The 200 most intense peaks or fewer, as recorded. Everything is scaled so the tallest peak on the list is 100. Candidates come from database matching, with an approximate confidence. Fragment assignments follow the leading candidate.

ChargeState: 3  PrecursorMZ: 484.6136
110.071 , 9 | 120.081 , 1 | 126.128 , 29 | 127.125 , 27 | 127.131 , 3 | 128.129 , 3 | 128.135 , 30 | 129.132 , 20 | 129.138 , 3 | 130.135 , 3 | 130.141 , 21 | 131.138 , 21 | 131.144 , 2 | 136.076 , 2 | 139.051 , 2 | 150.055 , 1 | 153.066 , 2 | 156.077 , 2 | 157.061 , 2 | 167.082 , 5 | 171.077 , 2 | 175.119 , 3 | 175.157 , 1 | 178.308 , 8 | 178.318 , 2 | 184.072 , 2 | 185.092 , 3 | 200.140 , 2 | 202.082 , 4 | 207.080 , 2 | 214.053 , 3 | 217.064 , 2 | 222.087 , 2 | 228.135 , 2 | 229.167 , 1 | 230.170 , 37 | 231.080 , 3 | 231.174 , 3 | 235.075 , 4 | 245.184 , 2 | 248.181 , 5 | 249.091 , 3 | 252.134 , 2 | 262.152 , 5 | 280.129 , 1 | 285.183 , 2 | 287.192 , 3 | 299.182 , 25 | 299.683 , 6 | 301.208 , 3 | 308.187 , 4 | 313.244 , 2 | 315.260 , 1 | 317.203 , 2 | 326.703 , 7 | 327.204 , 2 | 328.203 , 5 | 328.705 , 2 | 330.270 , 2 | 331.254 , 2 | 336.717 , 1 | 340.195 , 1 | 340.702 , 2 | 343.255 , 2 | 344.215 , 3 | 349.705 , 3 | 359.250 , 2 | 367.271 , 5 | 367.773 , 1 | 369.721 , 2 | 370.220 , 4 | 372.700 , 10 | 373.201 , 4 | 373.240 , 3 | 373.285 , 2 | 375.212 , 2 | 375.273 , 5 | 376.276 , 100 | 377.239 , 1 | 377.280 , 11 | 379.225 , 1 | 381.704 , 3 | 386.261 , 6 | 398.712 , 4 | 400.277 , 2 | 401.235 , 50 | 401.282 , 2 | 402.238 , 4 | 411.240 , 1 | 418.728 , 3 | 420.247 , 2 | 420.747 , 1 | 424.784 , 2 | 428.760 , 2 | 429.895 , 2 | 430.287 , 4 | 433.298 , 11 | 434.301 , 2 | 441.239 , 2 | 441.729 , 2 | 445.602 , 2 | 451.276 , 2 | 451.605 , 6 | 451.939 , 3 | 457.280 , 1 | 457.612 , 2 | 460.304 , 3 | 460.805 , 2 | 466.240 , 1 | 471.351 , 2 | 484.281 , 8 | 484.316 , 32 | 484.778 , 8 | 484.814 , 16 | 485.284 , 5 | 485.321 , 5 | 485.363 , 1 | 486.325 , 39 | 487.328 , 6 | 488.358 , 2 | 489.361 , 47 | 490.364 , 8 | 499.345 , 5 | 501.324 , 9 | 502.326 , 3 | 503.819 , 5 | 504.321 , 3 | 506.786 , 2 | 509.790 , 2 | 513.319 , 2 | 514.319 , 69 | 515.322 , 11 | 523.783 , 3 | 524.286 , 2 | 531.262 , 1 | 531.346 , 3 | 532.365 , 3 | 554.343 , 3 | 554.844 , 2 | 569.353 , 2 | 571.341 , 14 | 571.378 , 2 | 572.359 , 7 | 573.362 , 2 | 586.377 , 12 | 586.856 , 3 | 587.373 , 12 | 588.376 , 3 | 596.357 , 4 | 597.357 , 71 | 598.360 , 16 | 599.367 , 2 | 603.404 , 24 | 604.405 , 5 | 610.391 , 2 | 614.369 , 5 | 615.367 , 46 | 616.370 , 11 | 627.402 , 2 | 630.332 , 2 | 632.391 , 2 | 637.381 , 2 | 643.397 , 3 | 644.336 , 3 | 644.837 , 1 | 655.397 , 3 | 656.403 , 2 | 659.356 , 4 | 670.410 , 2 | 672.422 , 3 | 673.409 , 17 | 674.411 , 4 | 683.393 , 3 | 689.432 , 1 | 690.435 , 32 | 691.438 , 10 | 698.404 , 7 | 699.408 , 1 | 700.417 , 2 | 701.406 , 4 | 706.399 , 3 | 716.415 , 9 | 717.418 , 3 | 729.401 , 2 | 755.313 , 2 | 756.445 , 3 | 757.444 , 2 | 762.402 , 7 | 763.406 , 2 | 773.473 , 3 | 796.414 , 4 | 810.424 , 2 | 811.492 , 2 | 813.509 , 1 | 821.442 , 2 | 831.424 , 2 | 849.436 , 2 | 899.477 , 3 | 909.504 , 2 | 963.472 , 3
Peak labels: 376.276 (y1+ +K[+229.1629]) | 489.361 (y2+ +L) | 245.184 (y2++) | 603.404 (y3+ +N) | 690.435 (y4+ +S) | 287.192 (b1+ +[+229.1629]-G) | 344.215 (b2+ +G) | 401.235 (b3+ +G) | 514.319 (b4+ +L) | 615.367 (b5+ +T) | 762.402 (b6+ +M[+15.9949]) | 849.436 (b7+ +S) | 963.472 (b8+ +N) | 359.250 (y1-NH3+) | 471.351 (y2-H2O+) | 586.377 (y3-NH3+) | 672.422 (y4-H2O+) | 673.409 (y4-NH3+) | 336.717 (y4-H2O++) | 773.473 (y5-CH4SO+) | 597.357 (b5-H2O+) | 698.404 (b6-CH4SO+) | 831.424 (b7-H2O+) | 899.477 (b8-CH4SO+) | 373.240 (a3+) | 486.325 (a4+) | 587.373 (a5+) | 821.442 (a7+) | 184.072 (internal SN-H2O) | 200.140 (internal NL-CO) | 202.082 (internal SN) | 207.080 (internal M[+15.9949]S-CO) | 217.064 (internal M[+15.9949]S-H2O) | 228.135 (internal NL) | 231.080 (internal TM[+15.9949]-H2O) | 235.075 (internal M[+15.9949]S) | 249.091 (internal TM[+15.9949]) | 230.170 (whole tag) | 126.128 (reporter ion) | 127.125 (reporter ion) | 127.131 (reporter ion) | 128.129 (reporter ion) | 128.135 (reporter ion) | 129.132 (reporter ion) | 129.138 (reporter ion) | 130.135 (reporter ion) | 130.141 (reporter ion) | 131.138 (reporter ion) | 131.144 (reporter ion) | 231.174 (whole tag M+1) | 377.280 (y1+ M+1) | 402.238 (b3+ M+1) | 487.328 (a4+ M+1) | 490.364 (y2+ M+1) | 515.322 (b4+ M+1) | 588.376 (a5+ M+1) | 598.360 (b5-H2O+ M+1) | 599.367 (b5-H2O+ M+2) | 604.405 (y3+ M+1) | 616.370 (b5+ M+1) | 674.411 (y4-NH3+ M+1) | 691.438 (y4+ M+1) | 699.408 (b6-CH4SO+ M+1) | 763.406 (b6+ M+1)
First choice: [+229.1629]-GGGLTM[+15.9949]SNLK[+229.1629]
Confidence: confident
Modifications: a TMT 6/10/11-plex tag on the N-terminus, oxidation on M6 and a TMT 6/10/11-plex tag on K10; Monoisotopic mass: 1450.8219 Da; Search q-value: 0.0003; Residues whose order the peaks leave open: none

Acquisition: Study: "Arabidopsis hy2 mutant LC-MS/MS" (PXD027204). Sample species: Arabidopsis thaliana. Seedlings lysed in urea/SDS buffer, FASP digestion, TMT6 labelling, offline pre-fractionation on Ultimate 3000, nano-LC-MS/MS on Orbitrap Fusion Lumos with EASY-nLC; Proteome Discoverer 2.1 and Scaffold Q+. Sample details: strain: Col-4; material: seedlings; genotype: wild type; medium: half-strength Murashige and Skoog, 1% sucrose, agar; fraction: 5. The proteins were cleaved with trypsin. The measurements used Orbitrap Fusion Lumos as the mass spectrometer and HCD for fragmentation.